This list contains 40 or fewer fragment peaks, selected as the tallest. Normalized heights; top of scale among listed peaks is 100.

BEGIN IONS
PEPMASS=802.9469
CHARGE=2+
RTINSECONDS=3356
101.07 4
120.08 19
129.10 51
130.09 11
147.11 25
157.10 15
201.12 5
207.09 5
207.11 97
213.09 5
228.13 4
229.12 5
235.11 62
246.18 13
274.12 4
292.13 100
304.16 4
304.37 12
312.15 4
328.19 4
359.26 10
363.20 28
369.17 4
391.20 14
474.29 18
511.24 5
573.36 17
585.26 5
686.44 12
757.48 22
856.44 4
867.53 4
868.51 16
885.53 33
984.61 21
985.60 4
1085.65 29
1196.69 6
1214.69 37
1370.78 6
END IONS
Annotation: no assignments
Proposed peptides: unknown
Observed mass: 1603.879 Da

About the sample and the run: The sample material stems from Prorocentrum donghaiense. Sample details: material: cells (field phytoplankton); setting: coastal sea, dinoflagellate bloom area; extract: tryptic peptides, high-pH reversed-phase fraction. Protein cleavage by trypsin. These are HCD spectra acquired on Q Exactive HF.